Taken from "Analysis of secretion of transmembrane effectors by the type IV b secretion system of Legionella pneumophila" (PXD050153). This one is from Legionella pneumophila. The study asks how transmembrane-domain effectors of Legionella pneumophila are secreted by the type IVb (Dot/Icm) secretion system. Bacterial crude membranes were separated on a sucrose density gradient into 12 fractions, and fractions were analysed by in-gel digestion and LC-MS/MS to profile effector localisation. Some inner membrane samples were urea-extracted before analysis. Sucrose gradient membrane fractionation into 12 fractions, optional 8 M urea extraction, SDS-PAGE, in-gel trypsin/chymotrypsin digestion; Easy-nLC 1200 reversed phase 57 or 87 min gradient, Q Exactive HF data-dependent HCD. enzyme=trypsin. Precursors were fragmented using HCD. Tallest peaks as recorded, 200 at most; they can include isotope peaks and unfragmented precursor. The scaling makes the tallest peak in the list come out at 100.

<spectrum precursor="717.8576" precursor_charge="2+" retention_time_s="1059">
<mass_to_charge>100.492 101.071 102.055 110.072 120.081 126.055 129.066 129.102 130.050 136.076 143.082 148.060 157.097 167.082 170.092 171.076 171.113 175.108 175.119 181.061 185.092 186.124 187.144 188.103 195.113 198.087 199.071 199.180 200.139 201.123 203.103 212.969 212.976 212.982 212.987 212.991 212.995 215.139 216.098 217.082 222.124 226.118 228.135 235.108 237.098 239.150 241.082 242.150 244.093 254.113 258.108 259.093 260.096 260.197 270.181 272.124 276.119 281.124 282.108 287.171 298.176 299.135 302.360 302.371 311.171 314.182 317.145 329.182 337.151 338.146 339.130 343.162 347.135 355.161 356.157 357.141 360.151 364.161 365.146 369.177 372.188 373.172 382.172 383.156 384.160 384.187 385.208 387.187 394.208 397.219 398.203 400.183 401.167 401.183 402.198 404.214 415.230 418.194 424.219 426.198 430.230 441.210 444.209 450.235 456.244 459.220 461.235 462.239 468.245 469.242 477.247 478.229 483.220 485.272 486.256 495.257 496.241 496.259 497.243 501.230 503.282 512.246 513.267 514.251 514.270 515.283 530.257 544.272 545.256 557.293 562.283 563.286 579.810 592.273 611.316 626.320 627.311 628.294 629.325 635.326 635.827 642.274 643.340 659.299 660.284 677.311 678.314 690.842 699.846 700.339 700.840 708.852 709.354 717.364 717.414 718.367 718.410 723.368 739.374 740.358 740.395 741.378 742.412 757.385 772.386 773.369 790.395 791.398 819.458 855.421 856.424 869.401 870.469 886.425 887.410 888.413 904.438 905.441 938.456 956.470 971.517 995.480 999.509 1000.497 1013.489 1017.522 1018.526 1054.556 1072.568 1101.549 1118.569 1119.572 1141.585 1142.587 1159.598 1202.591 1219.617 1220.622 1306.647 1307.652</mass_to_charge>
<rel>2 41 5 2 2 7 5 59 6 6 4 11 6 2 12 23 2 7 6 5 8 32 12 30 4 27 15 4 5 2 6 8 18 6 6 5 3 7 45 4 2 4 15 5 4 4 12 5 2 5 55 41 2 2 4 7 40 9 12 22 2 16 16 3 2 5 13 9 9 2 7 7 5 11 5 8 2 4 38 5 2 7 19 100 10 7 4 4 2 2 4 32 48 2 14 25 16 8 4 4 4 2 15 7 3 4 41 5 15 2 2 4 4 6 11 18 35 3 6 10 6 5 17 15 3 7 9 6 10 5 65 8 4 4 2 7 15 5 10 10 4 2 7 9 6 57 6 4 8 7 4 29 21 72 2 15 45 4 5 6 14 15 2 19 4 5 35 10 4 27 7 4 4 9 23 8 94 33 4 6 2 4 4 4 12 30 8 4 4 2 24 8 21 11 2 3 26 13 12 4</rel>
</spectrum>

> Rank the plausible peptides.
QSTTINLDTGKQE (prob. 99%)

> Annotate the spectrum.
148.060,y1
276.119,y2
404.214,y3
461.235,y4
562.283,y5
677.311,y6
790.395,y7
904.438,y8
1017.522,y9
1118.569,y10
1219.617,y11
1306.647,y12
216.098,b2
317.145,b3
418.194,b4
1159.598,b11
130.050,y1-H2O
258.108,y2-H2O
259.093,y2-NH3
387.187,y3-NH3
444.209,y4-NH3
544.272,y5-H2O
545.256,y5-NH3
659.299,y6-H2O
660.284,y6-NH3
772.386,y7-H2O
773.369,y7-NH3
886.425,y8-H2O
887.410,y8-NH3
999.509,y9-H2O
1000.497,y9-NH3
1101.549,y10-NH3
1202.591,y11-NH3
198.087,b2-H2O
199.071,b2-NH3
299.135,b3-H2O
400.183,b4-H2O
401.167,b4-NH3
513.267,b5-H2O
514.251,b5-NH3
627.311,b6-H2O
628.294,b6-NH3
740.395,b7-H2O
741.378,b7-NH3
855.421,b8-H2O
956.470,b9-H2O
1013.489,b10-H2O
1141.585,b11-H2O
635.326,b12-H2O^2+
101.071,a1
188.103,a2
708.852,precursor-H2O^2+
175.108,int TT-CO
185.092,int TT-H2O
186.124,int GK
187.144,int TI-CO
200.139,int IN-CO
203.103,int TT
215.139,int TI
217.082,int DT
228.135,int IN
287.171,int TGK
311.171,int TIN-H2O
314.182,int GKQ
329.182,int TIN
343.162,int NLD
402.198,int DTGK
415.230,int TGKQ
430.230,int TTIN
456.244,int INLD
102.055,imm E
260.096,y2-NH3 iso1
401.183,b4-H2O iso1
462.239,y4 iso1
514.270,b5-H2O iso1
563.286,y5 iso1
635.827,b12-H2O^2+ iso1
678.314,y6 iso1
709.354,precursor-H2O^2+ iso1
791.398,y7 iso1
856.424,b8-H2O iso1
888.413,y8-NH3 iso1
905.441,y8 iso1
1018.526,y9 iso1
1119.572,y10 iso1
1142.587,b11-H2O iso1
1220.622,y11 iso1
1307.652,y12 iso1